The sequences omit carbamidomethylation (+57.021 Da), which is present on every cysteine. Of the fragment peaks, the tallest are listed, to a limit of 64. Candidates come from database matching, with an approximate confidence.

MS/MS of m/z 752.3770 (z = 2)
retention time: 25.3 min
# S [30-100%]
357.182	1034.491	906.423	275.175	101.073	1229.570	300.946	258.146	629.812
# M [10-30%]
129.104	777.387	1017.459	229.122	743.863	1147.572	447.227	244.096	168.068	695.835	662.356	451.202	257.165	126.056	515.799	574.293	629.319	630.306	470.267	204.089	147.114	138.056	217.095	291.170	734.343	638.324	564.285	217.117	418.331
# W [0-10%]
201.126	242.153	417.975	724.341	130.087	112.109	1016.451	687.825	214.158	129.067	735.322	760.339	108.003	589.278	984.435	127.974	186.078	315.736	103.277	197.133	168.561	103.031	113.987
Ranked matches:
#1 LDQLQEDSKGDQK (0.99)
Precursor mass error: +12.1 ppm | Bonds covered: 10 of 12 | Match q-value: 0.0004 | Measured neutral mass: 1502.739 Da | Residues whose order the peaks leave open: S8-K9, G10-D11
Peak identities: 101.073 (imm(Q)) | 129.104 (y1-18) | 130.087 (y1-17) | 147.114 (y1) | 201.126 (a2) | 214.158 (internal QL-28) | 229.122 (b2) | 242.153 (internal QL) | 244.096 (internal DQ) | 257.165 (y2-18) | 258.146 (y2-17) | 275.175 (y2) | 357.182 (b3) | 447.227 (y4) | 470.267 (b4) | 574.293 (y10^2+) | 629.319 (y11-18^2+) | 629.812 (y11-17^2+) | 638.324 (y11^2+) | 662.356 (y6) | 695.835 (y12^2+) | 743.863 (prec-17^2+) | 777.387 (y7) | 906.423 (y8) | 1017.459 (y9-17) | 1034.491 (y9) | 1147.572 (y10) | 1229.570 (b11)

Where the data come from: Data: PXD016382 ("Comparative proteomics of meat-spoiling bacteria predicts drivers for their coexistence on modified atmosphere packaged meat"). Sample conditions: material: bacterial cells; medium: meat simulation medium; time: exponential growth phase. Digest: trypsin. Fragmentation was carried out by HCD, with Q Exactive HF-X as the instrument.